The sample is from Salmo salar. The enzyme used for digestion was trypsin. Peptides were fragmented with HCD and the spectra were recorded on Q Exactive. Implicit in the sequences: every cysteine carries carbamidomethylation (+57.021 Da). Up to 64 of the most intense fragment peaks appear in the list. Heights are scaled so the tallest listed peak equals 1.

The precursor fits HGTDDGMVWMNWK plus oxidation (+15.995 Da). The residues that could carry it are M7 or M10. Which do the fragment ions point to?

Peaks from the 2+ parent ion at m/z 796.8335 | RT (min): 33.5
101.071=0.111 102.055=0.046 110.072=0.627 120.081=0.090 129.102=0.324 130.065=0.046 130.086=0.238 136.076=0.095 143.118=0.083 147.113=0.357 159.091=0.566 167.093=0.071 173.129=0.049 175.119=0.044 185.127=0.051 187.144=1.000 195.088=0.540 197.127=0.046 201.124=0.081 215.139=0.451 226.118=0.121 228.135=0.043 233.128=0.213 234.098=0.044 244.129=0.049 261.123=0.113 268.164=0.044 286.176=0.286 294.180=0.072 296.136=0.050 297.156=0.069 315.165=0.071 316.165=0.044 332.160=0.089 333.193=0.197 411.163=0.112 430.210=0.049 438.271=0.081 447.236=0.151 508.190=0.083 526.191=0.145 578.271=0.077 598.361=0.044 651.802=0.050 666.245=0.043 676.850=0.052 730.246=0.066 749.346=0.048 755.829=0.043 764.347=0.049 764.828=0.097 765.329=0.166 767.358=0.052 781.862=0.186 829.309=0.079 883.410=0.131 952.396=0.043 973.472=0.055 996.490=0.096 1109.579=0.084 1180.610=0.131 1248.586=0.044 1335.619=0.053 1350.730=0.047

The modification is placed on M7, which gives HGTDDGM(+15.99)VWMNWK. Evidence: y_4 at 578.271, b_7 at 730.246 and b_8 at 829.309. Fits M7. Does not fit M10.

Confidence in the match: secure, 99%
Peak labels: 110.072 [imm. H], 129.102 [y_1-H2O], 130.086 [y_1-NH3], 147.113 [y_1], 159.091 [imm. W], 167.093 [a_2], 195.088 [b_2], 296.136 [b_3], 316.165 [y_2-NH3], 333.193 [y_2], 411.163 [b_4], 430.210 [y_3-NH3], 447.236 [y_3], 526.191 [b_5], 578.271 [y_4], 666.245 [b_7-CH4SO], 730.246 [b_7], 764.347 [y_5], 829.309 [b_8]